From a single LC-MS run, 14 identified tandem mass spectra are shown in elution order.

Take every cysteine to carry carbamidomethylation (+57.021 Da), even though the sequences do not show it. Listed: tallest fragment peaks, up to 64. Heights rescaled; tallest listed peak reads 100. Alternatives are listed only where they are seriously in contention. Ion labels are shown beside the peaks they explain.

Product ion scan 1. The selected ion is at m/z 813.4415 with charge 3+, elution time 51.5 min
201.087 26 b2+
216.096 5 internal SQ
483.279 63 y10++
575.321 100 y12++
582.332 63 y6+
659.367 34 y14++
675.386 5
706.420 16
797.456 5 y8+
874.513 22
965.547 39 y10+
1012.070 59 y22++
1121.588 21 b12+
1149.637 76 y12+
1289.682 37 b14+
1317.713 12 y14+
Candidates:
1. AESQPVAKPAAAPAPSPASKPAAAPR [90%]

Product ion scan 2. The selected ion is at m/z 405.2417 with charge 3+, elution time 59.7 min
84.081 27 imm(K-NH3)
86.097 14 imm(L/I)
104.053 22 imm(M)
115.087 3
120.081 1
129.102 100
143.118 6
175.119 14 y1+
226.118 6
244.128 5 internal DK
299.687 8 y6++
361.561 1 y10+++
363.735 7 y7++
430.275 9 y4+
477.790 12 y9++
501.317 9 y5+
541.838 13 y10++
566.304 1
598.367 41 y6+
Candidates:
1. MKLDKPAAIAR [99%]

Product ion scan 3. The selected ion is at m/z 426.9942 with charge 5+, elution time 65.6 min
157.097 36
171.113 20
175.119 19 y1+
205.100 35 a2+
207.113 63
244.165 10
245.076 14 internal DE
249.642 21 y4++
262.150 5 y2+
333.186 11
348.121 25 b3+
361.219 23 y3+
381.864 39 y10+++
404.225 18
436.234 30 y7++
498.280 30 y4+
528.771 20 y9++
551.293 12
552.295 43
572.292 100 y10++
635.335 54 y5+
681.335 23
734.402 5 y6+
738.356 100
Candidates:
1. TMDEYNSFSGQHVHHVSR [99%]

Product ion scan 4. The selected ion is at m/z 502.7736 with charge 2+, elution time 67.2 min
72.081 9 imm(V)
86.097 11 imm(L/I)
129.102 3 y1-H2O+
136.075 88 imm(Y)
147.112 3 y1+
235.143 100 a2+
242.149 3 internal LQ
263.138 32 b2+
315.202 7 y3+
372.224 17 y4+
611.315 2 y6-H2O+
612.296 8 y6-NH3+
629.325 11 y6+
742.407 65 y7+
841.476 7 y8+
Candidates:
1. YVLQEGPAK [95%]
2. YVIQEGPAK [5%]

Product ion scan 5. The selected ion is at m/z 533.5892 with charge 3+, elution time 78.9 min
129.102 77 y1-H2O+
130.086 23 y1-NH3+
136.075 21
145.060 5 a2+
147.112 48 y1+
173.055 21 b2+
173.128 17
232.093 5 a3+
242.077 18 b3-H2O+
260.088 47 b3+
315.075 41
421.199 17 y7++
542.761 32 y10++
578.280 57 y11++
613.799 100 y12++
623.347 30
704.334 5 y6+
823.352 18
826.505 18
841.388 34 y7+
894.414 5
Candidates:
1. DGSIAAGSVHEGQGWK [99%]

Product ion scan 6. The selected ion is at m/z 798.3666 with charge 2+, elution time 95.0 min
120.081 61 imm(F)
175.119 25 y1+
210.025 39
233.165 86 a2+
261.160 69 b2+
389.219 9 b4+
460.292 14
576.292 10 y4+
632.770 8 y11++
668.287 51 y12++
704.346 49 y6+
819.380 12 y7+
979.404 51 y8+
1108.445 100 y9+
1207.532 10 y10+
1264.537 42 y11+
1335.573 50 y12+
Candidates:
1. FLAGVECDGATYHR [99%]

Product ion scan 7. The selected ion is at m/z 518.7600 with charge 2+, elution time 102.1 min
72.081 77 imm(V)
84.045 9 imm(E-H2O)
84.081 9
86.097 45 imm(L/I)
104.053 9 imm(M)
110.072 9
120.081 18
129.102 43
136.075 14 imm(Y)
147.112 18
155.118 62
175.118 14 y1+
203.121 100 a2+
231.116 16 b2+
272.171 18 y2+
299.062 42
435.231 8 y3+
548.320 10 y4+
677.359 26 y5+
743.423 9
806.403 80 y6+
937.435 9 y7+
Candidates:
1. VMEELYPR [99%]

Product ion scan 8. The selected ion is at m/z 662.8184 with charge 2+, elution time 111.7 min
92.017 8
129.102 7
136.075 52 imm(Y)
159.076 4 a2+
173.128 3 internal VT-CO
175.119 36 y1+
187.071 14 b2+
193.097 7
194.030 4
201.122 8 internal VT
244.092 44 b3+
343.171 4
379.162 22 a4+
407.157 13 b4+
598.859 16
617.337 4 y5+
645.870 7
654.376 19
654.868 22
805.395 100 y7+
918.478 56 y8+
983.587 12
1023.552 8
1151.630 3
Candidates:
1. DAGYLGMNQVTR [99%]

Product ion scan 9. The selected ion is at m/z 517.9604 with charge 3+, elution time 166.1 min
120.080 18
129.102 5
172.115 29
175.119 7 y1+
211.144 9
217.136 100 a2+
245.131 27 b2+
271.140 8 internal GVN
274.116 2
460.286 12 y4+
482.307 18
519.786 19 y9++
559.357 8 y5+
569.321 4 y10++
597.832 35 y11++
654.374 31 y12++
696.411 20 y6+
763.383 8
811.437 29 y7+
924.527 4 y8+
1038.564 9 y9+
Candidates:
1. MLLGVNIDHVATLR [99%]

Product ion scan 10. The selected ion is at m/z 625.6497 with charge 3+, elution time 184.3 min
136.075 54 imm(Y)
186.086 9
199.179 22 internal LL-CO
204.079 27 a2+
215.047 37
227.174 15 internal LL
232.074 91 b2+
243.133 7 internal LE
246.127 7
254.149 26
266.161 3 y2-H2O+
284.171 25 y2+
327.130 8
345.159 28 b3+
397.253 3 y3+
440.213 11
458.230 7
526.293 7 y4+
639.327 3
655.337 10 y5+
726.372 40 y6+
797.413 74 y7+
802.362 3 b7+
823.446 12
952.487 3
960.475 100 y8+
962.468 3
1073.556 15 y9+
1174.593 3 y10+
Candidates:
1. ACLLENTLYAAEELHK [99%]

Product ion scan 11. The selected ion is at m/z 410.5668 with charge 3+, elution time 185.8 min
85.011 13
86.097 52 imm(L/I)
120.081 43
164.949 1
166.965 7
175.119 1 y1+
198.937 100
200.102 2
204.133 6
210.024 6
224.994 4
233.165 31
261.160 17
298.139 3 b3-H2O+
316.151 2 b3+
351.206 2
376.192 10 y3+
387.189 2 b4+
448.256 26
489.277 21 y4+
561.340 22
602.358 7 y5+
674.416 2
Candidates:
1. DSIAQILINSR [99%]

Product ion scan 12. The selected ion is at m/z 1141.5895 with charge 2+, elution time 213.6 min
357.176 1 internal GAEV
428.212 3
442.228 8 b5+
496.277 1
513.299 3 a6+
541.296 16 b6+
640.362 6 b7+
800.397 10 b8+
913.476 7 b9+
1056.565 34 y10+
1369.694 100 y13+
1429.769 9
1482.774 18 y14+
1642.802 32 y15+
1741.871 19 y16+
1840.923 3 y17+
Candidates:
1. ALGAEVVCLPTDPLSAELEAAR [90%]

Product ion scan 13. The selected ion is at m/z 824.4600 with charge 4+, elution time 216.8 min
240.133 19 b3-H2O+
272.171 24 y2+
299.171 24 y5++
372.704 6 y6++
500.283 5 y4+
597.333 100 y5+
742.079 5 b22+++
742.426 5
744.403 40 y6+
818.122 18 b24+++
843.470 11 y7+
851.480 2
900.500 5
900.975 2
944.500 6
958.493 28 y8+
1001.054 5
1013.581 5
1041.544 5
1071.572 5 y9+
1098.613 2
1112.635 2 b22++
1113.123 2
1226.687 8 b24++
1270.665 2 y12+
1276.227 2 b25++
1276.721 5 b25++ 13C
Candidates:
1. GTVVELDHLAAAIKDKHLIGAAIDVFPVEPR [90%]

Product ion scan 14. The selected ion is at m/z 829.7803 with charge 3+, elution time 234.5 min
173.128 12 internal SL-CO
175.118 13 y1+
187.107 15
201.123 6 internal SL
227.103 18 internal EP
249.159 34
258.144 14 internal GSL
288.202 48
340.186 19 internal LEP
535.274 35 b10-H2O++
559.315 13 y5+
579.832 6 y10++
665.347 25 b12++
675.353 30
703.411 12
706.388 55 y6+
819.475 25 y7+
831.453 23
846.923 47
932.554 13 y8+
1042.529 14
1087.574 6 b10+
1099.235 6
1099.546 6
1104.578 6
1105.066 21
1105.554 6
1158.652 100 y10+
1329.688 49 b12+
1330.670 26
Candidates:
1. AELHLHLEGSLEPELLFALAER [90%]

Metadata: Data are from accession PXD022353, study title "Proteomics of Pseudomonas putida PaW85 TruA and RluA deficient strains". The sample was sourced from Pseudomonas putida KT2440. Experimental condition: strain: PaW85 (KT2440 isogenic); material: whole cells; genotype: truA deletion; medium: M9 glucose + casamino acids; time: mid-log phase. Proteolytic enzyme: trypsin. Spectrometer: LTQ Orbitrap XL.